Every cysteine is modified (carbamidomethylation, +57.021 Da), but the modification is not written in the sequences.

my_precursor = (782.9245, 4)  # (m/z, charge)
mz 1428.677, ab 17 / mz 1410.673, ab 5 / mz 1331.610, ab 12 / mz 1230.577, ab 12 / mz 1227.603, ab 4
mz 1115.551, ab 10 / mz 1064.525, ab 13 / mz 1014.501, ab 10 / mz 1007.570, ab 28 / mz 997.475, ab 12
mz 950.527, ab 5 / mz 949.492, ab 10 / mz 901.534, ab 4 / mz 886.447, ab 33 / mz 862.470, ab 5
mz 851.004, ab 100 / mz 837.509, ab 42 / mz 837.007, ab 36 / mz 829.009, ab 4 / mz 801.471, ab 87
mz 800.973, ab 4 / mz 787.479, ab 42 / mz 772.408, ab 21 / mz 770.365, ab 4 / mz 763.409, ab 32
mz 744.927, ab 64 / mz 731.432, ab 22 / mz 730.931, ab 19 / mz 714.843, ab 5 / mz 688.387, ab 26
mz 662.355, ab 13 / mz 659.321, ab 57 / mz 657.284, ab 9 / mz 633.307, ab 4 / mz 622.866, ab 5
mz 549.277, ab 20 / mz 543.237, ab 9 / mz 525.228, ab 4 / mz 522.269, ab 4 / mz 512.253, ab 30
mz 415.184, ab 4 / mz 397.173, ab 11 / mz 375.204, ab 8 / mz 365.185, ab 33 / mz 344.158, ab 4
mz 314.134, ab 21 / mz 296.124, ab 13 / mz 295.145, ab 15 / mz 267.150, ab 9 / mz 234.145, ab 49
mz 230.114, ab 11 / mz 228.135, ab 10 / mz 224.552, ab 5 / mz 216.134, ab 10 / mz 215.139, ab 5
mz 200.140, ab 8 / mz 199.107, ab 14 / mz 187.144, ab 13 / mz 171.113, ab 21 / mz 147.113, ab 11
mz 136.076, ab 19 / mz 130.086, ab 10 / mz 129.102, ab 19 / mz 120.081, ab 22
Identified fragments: y1 +K at 147.11, y2 +S at 234.15, y3 +M at 365.19, y4 +F at 512.25, y5 +F at 659.32, y6 +I at 772.41, y7 +N at 886.45, y8 +Q at 1014.50, y9 +T at 1115.55, y10 +D at 1230.58, y12 +PT at 1428.68, y12^2 at 714.84, b2 +TI at 215.14, b10^2 at 622.87, b11^2 +M at 688.39, b12^2 +I at 744.93, b13^2 +I at 801.47, b14^2 +V at 851.00, b17^2 +PTD at 1007.57, y1-18 at 129.10, y1-17 at 130.09, y2-18 at 216.13, y8-17 at 997.48, y9-18^2 at 549.28, y12-18 at 1410.67, a2 at 187.14, int. PT-28 at 171.11, int. PT at 199.11, int. NI-28 at 200.14, int. NI at 228.14, int. TQ at 230.11, int. FF-28 at 267.15, int. FF at 295.15, int. PTD-18 at 296.12, int. PTD at 314.13, int. TQN at 344.16, int. NIF at 375.20, int. PTDT at 415.18, int. NIFF at 522.27, int. PTDTQ at 543.24, int. PTDTQN at 657.28, immonium F at 120.08
Assignment: TIVRFNRPFLMIIVPTDTQNIFFMSK
Certainty: 99%
Alternative assignments: none in contention
Mods: none
Mass error: -0.8 ppm
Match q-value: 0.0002
Organism: Homo sapiens

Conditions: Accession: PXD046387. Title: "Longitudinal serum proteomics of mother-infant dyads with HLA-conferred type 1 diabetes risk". Source species: Homo sapiens. Experimental condition: material: serum; clinical group: HLA-conferred type 1 diabetes risk. The enzyme used for digestion was trypsin. Tandem mass spectra were obtained on Q Exactive HF by means of HCD fragmentation.